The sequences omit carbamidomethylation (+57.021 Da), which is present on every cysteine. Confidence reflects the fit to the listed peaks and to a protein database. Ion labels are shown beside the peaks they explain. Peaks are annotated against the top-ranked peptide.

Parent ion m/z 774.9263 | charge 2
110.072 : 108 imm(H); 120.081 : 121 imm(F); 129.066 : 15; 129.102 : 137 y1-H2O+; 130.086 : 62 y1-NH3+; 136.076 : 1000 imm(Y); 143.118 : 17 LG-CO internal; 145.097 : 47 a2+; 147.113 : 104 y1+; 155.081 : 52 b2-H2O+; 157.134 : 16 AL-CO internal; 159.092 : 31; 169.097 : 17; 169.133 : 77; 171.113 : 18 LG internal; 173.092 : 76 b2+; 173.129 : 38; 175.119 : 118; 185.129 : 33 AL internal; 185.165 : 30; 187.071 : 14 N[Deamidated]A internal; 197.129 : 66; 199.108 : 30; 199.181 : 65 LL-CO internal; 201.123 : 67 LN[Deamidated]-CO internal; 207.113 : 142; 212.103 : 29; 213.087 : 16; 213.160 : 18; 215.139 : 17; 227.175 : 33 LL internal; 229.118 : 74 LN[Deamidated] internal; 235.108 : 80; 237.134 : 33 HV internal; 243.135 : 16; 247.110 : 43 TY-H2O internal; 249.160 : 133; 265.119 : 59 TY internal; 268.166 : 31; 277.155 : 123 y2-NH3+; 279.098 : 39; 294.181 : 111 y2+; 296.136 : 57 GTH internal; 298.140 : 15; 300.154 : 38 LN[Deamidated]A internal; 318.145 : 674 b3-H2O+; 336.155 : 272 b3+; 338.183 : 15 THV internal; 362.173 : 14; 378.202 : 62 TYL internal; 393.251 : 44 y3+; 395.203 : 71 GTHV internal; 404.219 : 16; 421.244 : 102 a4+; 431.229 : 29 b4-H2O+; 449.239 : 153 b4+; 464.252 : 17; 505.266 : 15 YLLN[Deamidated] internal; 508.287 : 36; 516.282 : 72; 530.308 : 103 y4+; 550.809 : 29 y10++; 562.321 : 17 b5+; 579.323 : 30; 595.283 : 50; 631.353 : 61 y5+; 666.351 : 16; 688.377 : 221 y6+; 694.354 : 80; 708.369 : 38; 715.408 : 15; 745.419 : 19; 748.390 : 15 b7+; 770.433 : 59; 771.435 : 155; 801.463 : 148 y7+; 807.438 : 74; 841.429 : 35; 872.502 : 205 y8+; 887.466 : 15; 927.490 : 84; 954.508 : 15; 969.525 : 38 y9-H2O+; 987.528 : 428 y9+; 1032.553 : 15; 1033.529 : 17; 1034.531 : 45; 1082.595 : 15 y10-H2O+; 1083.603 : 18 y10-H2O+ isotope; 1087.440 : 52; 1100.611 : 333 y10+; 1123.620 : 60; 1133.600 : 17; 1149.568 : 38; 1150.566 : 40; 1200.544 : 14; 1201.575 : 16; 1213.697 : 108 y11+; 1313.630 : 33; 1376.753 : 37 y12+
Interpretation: ATYLLN[Deamidated]ALGTHVFK
Confidence in the match: almost certain
Theoretical neutral mass: 1547.8348 Da
Explained intensity: 73%
Bonds covered: 12 of 13
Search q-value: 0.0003

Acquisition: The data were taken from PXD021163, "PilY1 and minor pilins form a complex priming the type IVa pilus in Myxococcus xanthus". Sample organism: Myxococcus xanthus DK 1622. Sample details: strain: DK1622 derivative. Enzyme used for proteolysis: trypsin. Spectra from Q Exactive.